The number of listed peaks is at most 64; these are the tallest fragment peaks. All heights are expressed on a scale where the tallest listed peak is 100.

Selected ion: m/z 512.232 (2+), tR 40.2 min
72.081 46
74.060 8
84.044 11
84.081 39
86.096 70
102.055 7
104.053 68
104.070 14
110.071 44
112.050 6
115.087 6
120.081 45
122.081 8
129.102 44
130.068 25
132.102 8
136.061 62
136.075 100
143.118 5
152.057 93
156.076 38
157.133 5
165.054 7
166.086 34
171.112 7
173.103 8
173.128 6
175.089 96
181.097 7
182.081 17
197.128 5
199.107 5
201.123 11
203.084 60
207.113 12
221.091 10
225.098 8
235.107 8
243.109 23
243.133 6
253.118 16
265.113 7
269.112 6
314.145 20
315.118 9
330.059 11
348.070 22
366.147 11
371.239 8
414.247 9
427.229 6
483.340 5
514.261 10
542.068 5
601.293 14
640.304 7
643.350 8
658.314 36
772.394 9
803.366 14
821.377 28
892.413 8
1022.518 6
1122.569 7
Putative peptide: MAYGSSIASH, probability 99%
Mods: none | Chemical formula: C43H66N12O15S | Calculated mass: 1022.4491 Da | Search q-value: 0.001 | Measured neutral mass: 1022.449 Da | Order not fixed by the main ion series: none
Fragment matches:
86.096 immonium L/I
104.053 immonium M
110.071 immonium H
136.075 immonium Y
156.076 y1
173.128 internal SI-CO
175.089 a2
201.123 internal SI
203.084 b2
207.113 internal AY-CO
221.091 internal YG
225.098 y2-H2O
235.107 internal AY
243.109 y2
314.145 y3
366.147 b3
427.229 y4
514.261 y5
601.293 y6
640.304 y7-H2O
658.314 y7
803.366 y8-H2O
821.377 y8
892.413 y9

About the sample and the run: The study covers Homo sapiens and Human immunodeficiency virus 1. The samples were not digested with a protease. The peptides were measured on Q Exactive HF.